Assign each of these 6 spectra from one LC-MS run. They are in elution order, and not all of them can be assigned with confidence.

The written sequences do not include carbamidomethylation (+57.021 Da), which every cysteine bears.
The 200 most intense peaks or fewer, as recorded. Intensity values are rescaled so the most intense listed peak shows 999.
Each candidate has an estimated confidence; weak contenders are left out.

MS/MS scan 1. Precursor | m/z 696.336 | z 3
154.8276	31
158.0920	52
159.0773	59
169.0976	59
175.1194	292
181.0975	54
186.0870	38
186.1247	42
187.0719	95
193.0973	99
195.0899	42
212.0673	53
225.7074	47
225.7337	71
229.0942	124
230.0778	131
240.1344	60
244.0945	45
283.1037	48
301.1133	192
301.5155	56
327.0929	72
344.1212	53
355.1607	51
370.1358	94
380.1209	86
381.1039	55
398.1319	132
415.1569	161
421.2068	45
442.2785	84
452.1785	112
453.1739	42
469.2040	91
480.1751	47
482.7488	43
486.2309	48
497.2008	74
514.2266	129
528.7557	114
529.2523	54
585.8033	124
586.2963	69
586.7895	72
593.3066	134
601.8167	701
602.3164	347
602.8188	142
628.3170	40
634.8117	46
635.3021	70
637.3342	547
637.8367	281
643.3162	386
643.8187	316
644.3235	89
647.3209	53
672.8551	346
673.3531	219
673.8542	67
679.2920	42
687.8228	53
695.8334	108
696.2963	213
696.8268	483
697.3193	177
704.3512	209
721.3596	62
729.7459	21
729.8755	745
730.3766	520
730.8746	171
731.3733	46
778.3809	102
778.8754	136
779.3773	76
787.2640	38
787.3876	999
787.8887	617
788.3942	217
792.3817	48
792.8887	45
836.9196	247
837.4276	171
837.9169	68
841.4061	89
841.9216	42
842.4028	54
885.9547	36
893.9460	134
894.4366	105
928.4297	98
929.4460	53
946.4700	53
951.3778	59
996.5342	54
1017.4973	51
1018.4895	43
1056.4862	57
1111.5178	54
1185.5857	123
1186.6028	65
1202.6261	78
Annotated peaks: nothing assigned
Likeliest peptide: unknown

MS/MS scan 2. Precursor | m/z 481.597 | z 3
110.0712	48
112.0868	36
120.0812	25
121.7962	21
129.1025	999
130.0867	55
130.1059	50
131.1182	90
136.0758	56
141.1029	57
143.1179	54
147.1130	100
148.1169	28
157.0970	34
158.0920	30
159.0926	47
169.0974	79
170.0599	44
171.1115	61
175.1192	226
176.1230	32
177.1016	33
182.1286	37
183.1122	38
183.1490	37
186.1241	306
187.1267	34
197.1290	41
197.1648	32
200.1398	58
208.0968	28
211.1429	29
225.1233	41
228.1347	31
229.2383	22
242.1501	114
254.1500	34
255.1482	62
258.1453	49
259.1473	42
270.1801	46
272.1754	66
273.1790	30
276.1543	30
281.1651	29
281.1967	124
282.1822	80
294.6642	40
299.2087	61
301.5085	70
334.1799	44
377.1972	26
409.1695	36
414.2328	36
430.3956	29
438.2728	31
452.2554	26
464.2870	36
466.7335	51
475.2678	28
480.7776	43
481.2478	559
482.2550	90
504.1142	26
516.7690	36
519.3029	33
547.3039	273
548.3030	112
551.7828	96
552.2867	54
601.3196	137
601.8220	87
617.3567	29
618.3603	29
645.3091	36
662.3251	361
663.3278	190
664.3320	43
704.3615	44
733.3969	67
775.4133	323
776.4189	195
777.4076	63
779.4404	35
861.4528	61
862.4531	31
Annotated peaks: 175.1192 y1 +R, 294.6642 y5 2+, 466.7335 y9 2+, 551.7828 y11 2+ +AV, 601.3196 y12 2+ +V, 242.1501 b2 +LQ, 158.0920 y1-NH3, 225.1233 b2-NH3, 112.0868 Imm-R-NH3, 176.1230 y1 M+1, 552.2867 y11 2+ M+1, 601.8220 y12 2+ M+1
Likeliest peptide: LQVAVTGADEAGRR (80%); alternatively something unlisted (20%)

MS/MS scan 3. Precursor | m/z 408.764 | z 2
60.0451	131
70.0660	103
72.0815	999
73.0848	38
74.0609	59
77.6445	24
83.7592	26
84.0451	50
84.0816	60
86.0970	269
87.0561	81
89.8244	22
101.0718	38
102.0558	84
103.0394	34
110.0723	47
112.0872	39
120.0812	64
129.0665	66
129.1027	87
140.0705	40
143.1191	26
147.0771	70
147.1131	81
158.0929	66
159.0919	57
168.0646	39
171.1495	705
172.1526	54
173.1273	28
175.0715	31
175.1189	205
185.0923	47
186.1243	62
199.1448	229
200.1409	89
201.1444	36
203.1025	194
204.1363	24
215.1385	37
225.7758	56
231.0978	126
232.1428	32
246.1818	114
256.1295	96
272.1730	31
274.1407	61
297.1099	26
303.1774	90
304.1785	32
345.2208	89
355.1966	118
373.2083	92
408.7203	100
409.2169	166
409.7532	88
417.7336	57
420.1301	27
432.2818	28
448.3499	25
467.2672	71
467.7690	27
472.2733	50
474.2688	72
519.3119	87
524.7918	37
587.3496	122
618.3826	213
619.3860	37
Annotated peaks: 147.1131 y1 +K, 246.1818 y2 +V, 432.2818 y4 +SV, 519.3119 y5 +S, 618.3826 y6 +V, 199.1448 b2 +VV, 472.2733 b5 +VSS, 129.1027 y1-H2O, 171.1495 a2, 147.0771 int SS-CO, 175.0715 int SS, 256.1295 int VSS-H2O, 274.1407 int VSS, 373.2083 int VVSS, 60.0451 Imm-S, 72.0815 Imm-V, 84.0816 Imm-K-NH3, 73.0848 Imm-V M+1, 172.1526 a2 M+1, 619.3860 y6 M+1
Likeliest peptide: VVVSSVVK (85%); alternatively something unlisted (15%)
Explained intensity: 49%
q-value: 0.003

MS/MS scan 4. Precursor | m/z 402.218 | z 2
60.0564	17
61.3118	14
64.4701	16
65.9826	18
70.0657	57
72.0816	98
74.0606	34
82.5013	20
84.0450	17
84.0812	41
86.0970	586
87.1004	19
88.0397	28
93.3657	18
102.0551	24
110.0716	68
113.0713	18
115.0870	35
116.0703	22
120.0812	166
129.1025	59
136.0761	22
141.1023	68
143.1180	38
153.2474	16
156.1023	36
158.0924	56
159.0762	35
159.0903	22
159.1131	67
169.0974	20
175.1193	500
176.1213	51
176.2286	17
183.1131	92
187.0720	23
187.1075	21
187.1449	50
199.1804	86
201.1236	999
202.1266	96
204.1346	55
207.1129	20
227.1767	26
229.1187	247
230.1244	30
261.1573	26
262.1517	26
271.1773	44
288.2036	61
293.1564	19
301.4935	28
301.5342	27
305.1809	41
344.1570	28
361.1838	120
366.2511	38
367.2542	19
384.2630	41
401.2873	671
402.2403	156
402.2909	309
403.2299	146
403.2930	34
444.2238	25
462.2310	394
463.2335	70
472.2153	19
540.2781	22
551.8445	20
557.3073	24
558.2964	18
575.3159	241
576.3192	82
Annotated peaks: 175.1193 y1 +R, 361.1838 y3 +GE, 462.2310 y4 +T, 575.3159 y5 +L, 229.1187 b2 +DL, 158.0924 y1-NH3, 344.1570 y3-NH3, 444.2238 y4-H2O, 557.3073 y5-H2O, 88.0397 a1, 201.1236 a2, 159.0762 int TG, 187.0720 int GE, 199.1804 int LL-CO, 227.1767 int LL, 74.0606 Imm-T, 84.0450 Imm-E-H2O, 86.0970 Imm-L/I, 102.0551 Imm-E, 87.1004 Imm-L/I M+1, 176.1213 y1 M+1, 202.1266 a2 M+1, 230.1244 b2 M+1, 463.2335 y4 M+1, 576.3192 y5 M+1
Likeliest peptide: DLLTGER (55%); alternatively something unlisted (45%)

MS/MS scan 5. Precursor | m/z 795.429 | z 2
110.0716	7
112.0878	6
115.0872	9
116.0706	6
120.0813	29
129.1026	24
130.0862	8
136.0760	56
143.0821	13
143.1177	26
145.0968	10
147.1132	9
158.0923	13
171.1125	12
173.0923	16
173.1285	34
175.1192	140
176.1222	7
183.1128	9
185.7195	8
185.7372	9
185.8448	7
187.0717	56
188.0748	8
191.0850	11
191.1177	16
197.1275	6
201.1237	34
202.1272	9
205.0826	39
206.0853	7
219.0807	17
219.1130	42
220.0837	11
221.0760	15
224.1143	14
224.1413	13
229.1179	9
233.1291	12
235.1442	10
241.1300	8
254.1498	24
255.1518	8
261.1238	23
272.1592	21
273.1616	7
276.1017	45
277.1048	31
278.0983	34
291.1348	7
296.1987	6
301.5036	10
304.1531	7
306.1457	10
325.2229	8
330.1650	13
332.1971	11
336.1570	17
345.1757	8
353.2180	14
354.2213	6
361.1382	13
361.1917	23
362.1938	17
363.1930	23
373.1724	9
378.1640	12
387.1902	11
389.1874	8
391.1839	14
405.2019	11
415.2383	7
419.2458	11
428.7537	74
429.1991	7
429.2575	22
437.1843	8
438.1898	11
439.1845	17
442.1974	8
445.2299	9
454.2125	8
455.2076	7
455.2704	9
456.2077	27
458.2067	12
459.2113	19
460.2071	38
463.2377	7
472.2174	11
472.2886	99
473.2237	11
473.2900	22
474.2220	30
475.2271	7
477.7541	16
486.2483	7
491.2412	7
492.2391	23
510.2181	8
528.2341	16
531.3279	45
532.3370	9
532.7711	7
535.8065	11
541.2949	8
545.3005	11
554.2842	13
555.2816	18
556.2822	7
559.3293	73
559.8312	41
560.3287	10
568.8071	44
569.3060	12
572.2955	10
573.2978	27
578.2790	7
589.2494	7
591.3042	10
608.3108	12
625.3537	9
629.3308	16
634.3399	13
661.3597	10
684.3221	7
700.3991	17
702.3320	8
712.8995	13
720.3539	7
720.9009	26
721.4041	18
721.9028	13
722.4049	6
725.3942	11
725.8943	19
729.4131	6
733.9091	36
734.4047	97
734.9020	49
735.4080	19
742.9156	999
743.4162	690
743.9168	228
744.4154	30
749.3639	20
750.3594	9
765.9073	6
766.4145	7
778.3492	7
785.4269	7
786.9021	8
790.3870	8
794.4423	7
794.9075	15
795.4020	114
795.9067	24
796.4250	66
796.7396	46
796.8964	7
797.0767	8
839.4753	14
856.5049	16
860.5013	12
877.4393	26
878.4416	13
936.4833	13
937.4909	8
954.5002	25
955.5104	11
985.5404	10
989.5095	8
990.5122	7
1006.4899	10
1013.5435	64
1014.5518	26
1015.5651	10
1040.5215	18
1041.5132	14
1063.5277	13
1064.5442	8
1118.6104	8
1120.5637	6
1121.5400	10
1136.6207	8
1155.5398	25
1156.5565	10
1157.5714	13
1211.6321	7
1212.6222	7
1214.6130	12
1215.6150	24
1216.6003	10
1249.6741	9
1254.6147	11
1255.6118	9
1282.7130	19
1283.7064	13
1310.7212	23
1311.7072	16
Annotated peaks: nothing assigned
Likeliest peptide: not identified
Part of the spectrum fits: TAYVDYKDTNMLR, 2+, precursor 795.39. Ions: 173.0923 b2, 175.1192 y1, 336.1570 b3, 419.2458 y3, 749.3639 y6, 1040.5215 y8, 1155.5398 y9, 1254.6147 y10

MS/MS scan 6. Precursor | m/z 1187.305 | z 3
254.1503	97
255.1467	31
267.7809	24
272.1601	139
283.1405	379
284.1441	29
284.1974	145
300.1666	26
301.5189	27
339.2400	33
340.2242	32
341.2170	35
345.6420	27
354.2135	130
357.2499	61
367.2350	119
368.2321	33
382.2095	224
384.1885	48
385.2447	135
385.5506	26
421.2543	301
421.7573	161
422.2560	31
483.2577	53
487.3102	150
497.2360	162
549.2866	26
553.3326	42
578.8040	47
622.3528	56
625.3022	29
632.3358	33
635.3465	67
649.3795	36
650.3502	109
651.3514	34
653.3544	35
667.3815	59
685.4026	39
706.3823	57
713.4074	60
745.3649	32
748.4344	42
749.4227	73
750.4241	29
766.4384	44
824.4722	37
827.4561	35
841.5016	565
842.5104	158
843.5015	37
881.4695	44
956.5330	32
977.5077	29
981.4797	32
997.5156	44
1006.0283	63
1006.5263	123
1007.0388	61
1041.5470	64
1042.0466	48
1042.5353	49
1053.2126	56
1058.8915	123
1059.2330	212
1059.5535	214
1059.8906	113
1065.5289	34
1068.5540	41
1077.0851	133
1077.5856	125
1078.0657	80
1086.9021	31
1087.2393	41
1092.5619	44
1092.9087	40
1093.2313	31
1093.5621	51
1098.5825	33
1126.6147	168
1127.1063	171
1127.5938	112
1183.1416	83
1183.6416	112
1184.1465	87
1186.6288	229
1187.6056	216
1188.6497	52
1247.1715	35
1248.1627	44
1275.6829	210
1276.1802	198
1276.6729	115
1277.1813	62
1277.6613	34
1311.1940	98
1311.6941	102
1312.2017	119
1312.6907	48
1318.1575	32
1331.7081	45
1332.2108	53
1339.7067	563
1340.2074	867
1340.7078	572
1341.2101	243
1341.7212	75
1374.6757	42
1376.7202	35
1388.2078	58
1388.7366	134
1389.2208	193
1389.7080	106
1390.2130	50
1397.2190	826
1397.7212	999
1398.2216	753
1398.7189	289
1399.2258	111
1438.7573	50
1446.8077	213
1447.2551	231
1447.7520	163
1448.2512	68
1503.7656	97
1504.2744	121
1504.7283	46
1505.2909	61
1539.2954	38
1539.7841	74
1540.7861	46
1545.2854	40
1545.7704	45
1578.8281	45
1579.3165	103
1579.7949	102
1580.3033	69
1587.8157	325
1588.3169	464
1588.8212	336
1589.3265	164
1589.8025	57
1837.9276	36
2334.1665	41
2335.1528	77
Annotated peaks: nothing assigned
Likeliest peptide: no confident match

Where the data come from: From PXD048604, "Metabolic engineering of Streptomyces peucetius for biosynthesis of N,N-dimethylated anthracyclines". Biological source: Streptomyces peucetius subsp. caesius. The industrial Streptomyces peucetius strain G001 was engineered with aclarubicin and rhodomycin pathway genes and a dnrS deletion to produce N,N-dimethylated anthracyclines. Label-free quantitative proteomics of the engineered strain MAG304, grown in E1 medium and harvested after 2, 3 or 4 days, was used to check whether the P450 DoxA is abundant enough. The proteins underwent trypsin digestion. Instrument: Q Exactive HF, HCD.